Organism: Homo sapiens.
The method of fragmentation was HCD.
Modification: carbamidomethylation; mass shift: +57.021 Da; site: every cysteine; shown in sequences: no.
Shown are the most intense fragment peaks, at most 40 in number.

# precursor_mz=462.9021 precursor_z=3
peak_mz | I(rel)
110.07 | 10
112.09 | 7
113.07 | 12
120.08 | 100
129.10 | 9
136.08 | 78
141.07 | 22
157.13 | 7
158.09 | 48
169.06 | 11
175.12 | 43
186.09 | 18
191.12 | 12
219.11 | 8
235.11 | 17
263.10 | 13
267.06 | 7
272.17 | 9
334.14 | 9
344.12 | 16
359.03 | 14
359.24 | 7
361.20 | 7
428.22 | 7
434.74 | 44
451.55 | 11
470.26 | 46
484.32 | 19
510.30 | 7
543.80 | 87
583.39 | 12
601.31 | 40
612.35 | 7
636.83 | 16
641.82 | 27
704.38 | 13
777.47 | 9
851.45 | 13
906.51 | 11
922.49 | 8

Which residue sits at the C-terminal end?
That is arginine (R).

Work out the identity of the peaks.
y1 +R 175.12
y6^2+ 434.74
y7^2+ +A 470.26
y8^2+ +F 543.80
y9^2+ +D 601.31
y10^2+ +A 636.83
b2 +NA 186.09
y5-17 704.38
y6-17 851.45
y7-17 922.49
b2-17 169.06
a2 158.09
int FA-28 191.12
int FA 219.11
int DF-28 235.11
int DF 263.10
int ADF 334.14
imm(R-17) 112.09
imm(F) 120.08
imm(Y) 136.08

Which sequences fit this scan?
* NADFAFNLYRR [0.99]

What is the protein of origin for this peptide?
Thyroxine-binding globulin (SERPINA7, P05543), residues 46 to 56.